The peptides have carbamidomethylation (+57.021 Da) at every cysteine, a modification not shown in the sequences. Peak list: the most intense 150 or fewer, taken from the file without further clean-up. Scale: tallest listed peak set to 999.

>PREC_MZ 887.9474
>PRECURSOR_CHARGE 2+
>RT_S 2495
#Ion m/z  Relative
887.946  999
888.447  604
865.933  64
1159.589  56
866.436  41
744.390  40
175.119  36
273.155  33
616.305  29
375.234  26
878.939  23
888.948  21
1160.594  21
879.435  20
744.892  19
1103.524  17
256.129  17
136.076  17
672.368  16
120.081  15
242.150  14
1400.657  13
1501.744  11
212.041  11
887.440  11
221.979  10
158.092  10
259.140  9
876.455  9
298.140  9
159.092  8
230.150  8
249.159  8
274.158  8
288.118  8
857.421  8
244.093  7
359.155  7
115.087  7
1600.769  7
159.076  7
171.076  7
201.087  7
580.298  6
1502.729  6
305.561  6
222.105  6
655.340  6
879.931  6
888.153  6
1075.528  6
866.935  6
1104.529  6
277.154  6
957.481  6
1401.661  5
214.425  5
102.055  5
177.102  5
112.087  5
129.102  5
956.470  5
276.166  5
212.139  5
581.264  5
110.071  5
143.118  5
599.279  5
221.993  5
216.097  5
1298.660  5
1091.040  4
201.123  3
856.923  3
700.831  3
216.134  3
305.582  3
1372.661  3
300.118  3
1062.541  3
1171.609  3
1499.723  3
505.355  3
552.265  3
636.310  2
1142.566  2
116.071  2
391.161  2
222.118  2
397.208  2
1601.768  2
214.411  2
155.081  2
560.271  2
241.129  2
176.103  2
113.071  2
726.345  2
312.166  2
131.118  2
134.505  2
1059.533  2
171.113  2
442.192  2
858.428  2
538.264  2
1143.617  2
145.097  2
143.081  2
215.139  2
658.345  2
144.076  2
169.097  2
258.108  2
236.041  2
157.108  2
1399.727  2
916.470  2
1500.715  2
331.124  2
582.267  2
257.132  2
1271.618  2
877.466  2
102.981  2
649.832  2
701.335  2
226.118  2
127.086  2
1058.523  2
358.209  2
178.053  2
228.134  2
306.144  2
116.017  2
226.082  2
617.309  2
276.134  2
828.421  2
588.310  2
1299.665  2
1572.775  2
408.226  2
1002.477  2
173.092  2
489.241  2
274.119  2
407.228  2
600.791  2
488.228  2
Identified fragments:
| m/z | ion |
|---|---|
| 175.119 | y(1) |
| 276.166 | y(2) |
| 375.234 | y(3) |
| 672.368 | y(6) |
| 876.455 | y(8) |
| 1062.541 | y(9) |
| 1159.589 | y(10) |
| 580.298 | y(10)++ |
| 658.345 | y(11)++ |
| 744.390 | y(13)++ |
| 159.076 | b(2) |
| 288.118 | b(3) |
| 359.155 | b(4) |
| 616.305 | b(6) |
| 1103.524 | b(10) |
| 552.265 | b(10)++ |
| 600.791 | b(11)++ |
| 1271.618 | b(12) |
| 636.310 | b(12)++ |
| 1400.657 | b(13) |
| 700.831 | b(13)++ |
| 1499.723 | b(14) |
| 1600.769 | b(15) |
| 157.108 | y(1)-H2O |
| 158.092 | y(1)-NH3 |
| 259.140 | y(2)-NH3 |
| 358.209 | y(3)-NH3 |
| 655.340 | y(6)-NH3 |
| 1142.566 | y(10)-NH3 |
| 1298.660 | y(11)-NH3 |
| 649.832 | y(11)-NH3++ |
| 828.421 | y(15)-H2O++ |
| 442.192 | b(5)-H2O |
| 599.279 | b(6)-NH3 |
| 588.310 | a(6) |
| 1075.528 | a(10) |
| 1372.661 | a(13) |
| 1572.775 | a(15) |
| 878.939 | parent-H2O++ |
| 887.946 | parent++ |
| 145.097 | internal AT-CO |
| 155.081 | internal AT-H2O |
| 169.097 | internal PA |
| 173.092 | internal AT |
| 201.087 | internal EA |
| 201.123 | internal VT |
| 258.108 | internal GEA |
| 298.140 | internal PAE |
| 397.208 | internal PAEV |
| 488.228 | internal PWGF |
| 102.055 | imm E |
| 112.087 | imm R-NH3 |
| 120.081 | imm F |
| 159.092 | imm W |
| 617.309 | b(6) M+1 |
| 701.335 | b(13)++ M+1 |
| 744.892 | y(13)++ M+1 |
| 877.466 | y(8) M+1 |
| 879.435 | parent-H2O++ M+1 |
| 879.931 | parent-H2O++ M+2 |
| 888.447 | parent++ M+1 |
| 888.948 | parent++ M+2 |
| 1104.529 | b(10) M+1 |
| 1160.594 | y(10) M+1 |
| 1299.665 | y(11)-NH3 M+1 |
| 1401.661 | b(13) M+1 |
| 1500.715 | b(14) M+1 |
| 1601.768 | b(15) M+1 |
Candidates, best first:
1) TGEATRPWGFPAEVTR - 0.99
PTMs: none | Calculated monoisotopic mass: 1773.8798 Da | Precursor error: +0.2 ppm | Share of listed intensity explained: 82% | Cleavages seen: 13 of 15 | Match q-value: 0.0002 | From protein: Aggrecan core protein (Acan, Q61282) | Protein positions: 436-451 | Order not shown by the fragments: T1-G2, G9-F10

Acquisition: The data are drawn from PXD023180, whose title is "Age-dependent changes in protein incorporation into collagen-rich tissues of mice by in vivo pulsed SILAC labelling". The sample was obtained from Mus musculus. Protein cleavage by trypsin. Fragmentation technique: HCD.